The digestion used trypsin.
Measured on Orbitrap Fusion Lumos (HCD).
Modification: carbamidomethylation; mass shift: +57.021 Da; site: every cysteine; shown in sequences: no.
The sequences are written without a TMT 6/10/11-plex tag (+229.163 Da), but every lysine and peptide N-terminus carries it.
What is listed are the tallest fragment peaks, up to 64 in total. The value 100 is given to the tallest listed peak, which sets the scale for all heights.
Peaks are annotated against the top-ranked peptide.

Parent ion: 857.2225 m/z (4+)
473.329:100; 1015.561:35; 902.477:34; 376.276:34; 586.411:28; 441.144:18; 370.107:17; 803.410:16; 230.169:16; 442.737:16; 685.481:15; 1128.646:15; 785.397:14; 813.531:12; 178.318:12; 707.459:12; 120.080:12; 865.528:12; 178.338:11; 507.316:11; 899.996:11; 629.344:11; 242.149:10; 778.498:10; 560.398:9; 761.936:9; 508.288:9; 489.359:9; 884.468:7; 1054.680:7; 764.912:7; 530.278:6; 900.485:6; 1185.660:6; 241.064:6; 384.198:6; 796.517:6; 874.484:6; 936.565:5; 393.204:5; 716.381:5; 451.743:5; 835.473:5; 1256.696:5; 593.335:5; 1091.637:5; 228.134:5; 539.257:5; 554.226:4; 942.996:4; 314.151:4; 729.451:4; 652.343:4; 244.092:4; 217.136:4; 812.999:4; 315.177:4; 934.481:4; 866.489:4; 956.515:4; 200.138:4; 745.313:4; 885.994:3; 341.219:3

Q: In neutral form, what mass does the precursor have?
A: Result 3424.861 Da; calc: (m/z − 1.00728) × 4.

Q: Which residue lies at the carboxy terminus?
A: Lysine, i.e. K.

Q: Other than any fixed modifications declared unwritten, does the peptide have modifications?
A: No modification to report.

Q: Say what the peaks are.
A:
* 200.138 = NI-CO internal
* 228.134 = NI internal
* 230.169 = whole tag
* 242.149 = QL internal
* 244.092 = DQ internal
* 341.219 = IQV internal
* 376.276 = y(1)+
* 473.329 = y(2)+
* 530.278 = b(3)+
* 586.411 = y(3)+
* 629.344 = b(4)+
* 685.481 = y(4)+
* 716.381 = b(5)+
* 785.397 = b(6)-H2O+
* 796.517 = y(5)-NH3+
* 803.410 = b(6)+
* 813.531 = y(5)+
* 874.484 = a(7)+
* 884.468 = b(7)-H2O+
* 902.477 = b(7)+
* 1015.561 = b(8)+
* 1054.680 = y(8)+
* 1128.646 = b(9)+
* 1185.660 = b(10)+
* 1256.696 = b(11)+

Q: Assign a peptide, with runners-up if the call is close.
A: {"NEGVSSVLLGASNADQLMENIGAIQVLPK": "firm, 99%"}

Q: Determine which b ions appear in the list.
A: b3, b4, b5, b6, b7, b8, b9, b10 and b11.

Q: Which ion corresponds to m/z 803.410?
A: Ion b(6)+ is the peak at m/z 803.410: the first 6 residues (NEGVSS), charge 1+.

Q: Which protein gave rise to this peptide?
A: Voltage-gated potassium channel subunit beta-2 (KCNAB2, Q13303), residues 314 to 342.

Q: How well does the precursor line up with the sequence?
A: -0.9 ppm, based on a calculated m/z of 857.2233.